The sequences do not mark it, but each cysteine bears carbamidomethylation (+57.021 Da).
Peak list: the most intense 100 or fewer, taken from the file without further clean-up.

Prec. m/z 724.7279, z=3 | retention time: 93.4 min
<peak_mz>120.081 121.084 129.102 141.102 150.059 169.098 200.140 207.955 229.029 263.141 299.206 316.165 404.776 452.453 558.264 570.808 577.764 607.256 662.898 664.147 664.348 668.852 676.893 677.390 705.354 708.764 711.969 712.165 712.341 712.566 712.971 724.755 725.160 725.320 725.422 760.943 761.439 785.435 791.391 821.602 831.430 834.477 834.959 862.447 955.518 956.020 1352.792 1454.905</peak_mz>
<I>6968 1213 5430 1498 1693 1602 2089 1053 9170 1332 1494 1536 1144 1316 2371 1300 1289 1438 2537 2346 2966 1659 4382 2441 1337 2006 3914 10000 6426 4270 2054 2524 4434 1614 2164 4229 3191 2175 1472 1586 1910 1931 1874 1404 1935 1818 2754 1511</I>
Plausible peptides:
* KAVGPEITKTDLVPAFQNLM 90%
Elemental formula: C98H162N24O29S
Theoretical neutral mass: 2171.1660 Da
Precursor mass error: -1.9 ppm
Share of listed intensity explained: 34%
Protein's organism: Homo sapiens
Observed mass: 2171.162 Da
Ion assignments:
120.081 imm(F)
121.084 imm(F) isotope
141.102 b3-H2O^2
150.059 y1
200.140 b2
263.141 y2
299.206 b3
316.165 int(PAF)
558.264 int(PAFQN)
570.808 b11^2
676.893 b13^2
677.390 b13^2 isotope
760.943 b15^2
761.439 b15^2 isotope
834.477 b16^2
955.518 b18^2
956.020 b18^2 isotope
1352.792 b13

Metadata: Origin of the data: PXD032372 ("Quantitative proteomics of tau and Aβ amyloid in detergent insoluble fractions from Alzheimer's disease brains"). Organism(s): Homo sapiens. Cleavage enzyme: Lys-N. Tandem mass spectra were obtained on Orbitrap Eclipse by means of HCD fragmentation.